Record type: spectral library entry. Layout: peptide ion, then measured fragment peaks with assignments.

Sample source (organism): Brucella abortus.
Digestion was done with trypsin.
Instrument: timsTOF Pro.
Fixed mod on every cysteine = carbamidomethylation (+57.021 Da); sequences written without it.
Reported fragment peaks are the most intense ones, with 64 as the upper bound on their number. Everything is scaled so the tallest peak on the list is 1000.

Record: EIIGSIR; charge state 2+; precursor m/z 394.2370
<pre>
  197.128; 34
  215.137; 144 [a2+]
  221.167; 27
  245.138; 30
  258.610; 27
  267.113; 27
  271.173; 33 [y2-NH3+]
  272.123; 20
  296.858; 38
  306.155; 56
  311.218; 21
  318.128; 17
  325.217; 18
  338.125; 18
  339.227; 26
  340.196; 29
  341.178; 22
  343.234; 28
  348.204; 18
  352.113; 26
  353.219; 30
  358.950; 19
  368.196; 18
  371.225; 20
  375.234; 131 [y3+]
  378.183; 35
  379.191; 46
  386.254; 27
  390.233; 30
  397.258; 18
  400.221; 17
  402.166; 31
  402.245; 20
  414.244; 193 [y4-H2O+]
  415.229; 102 [y4-NH3+]
  415.261; 39
  416.292; 18
  432.257; 896 [y4+]
  451.278; 20
  462.247; 20
  469.211; 24
  477.300; 51
  494.313; 72
  498.244; 35
  504.289; 21
  528.309; 32 [y5-NH3+]
  529.314; 35
  529.343; 18
  543.356; 22
  545.318; 32
  545.338; 1000 [y5+]
  545.373; 19
  546.302; 20
  548.291; 19
  548.321; 18
  560.326; 23
  566.347; 20
  587.325; 19
  588.334; 28
  612.421; 29
  620.291; 24
  658.432; 79 [y6+]
  665.315; 19
  787.434; 18
</pre>
Match probability: 98%

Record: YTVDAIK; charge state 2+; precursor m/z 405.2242
<pre>
  227.113; 130
  228.068; 131
  237.124; 119 [a2+]
  240.131; 93
  244.093; 99
  252.134; 102
  280.136; 83
  287.144; 102
  306.163; 71
  309.127; 59
  314.136; 111
  316.149; 535 [int TVD]
  318.182; 86
  322.189; 256
  322.203; 92
  323.184; 156
  327.136; 102
  331.228; 81 [y3+]
  332.174; 123
  332.237; 92
  346.171; 116 [b3-H2O+]
  353.219; 59
  357.203; 92
  371.228; 86
  387.188; 529 [int TVDA]
  389.198; 83
  389.220; 59
  391.206; 62
  397.170; 66
  428.252; 145 [y4-H2O+]
  446.262; 230 [y4+]
  448.283; 133
  453.188; 86
  464.254; 83
  472.269; 97
  483.269; 57
  485.276; 48
  505.246; 73
  516.215; 81
  516.265; 52
  524.251; 57
  526.298; 71
  527.316; 74 [y5-H2O+]
  530.302; 67
  538.266; 74
  545.328; 187 [y5+]
  545.343; 142
  546.336; 201
  550.247; 61 [b5+]
  564.321; 76
  571.264; 76
  571.309; 71
  574.353; 59
  575.325; 95
  625.326; 62
  628.359; 71 [y6-H2O+]
  639.323; 90
  646.375; 1000 [y6+]
  656.361; 183
  663.287; 86
  666.279; 52
  680.348; 54
  695.420; 50
  714.377; 57
</pre>
Match probability: 99%